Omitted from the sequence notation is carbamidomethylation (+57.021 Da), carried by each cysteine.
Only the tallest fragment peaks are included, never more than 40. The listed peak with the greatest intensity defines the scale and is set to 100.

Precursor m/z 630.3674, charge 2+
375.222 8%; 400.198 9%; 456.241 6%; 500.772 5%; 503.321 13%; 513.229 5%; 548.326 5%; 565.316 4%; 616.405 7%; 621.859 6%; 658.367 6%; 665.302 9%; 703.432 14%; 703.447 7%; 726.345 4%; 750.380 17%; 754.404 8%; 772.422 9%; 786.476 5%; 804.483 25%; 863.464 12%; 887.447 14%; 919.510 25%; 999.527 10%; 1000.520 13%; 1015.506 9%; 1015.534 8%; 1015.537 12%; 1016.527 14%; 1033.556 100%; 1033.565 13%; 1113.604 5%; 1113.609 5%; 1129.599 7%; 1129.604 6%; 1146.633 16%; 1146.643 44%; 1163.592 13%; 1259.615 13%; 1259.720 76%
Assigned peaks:
375.222: y(3)
456.241: b(4)
503.321: y(4)
565.316: y(10)-NH3++
616.405: y(5)
621.859: prec-NH3++
703.432: y(6)
786.476: y(7)-H2O
804.483: y(7)
919.510: y(8)
1015.537: y(9)-H2O
1016.527: y(9)-NH3
1033.556: y(9)
1113.609: b(10)
1129.604: y(10)-NH3
1146.633: y(10)
1259.720: prec
Possible sequences:
- ILNDTSLKLDK 0.99
Modified residues: none; Chemical formula: C55H98N14O19; Error: +5.5 ppm; Intensity explained: 58%; Observed mass: 1258.720 Da

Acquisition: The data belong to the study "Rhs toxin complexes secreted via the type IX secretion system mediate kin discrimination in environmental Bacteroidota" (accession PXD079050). Sample species: Chryseobacterium nematophagum. Recorded for this sample: material: culture supernatant (secreted proteins); time: overnight culture; extract: TCA precipitation. The peptides come from proteins digested with trypsin. MS instrument: timsTOF HT.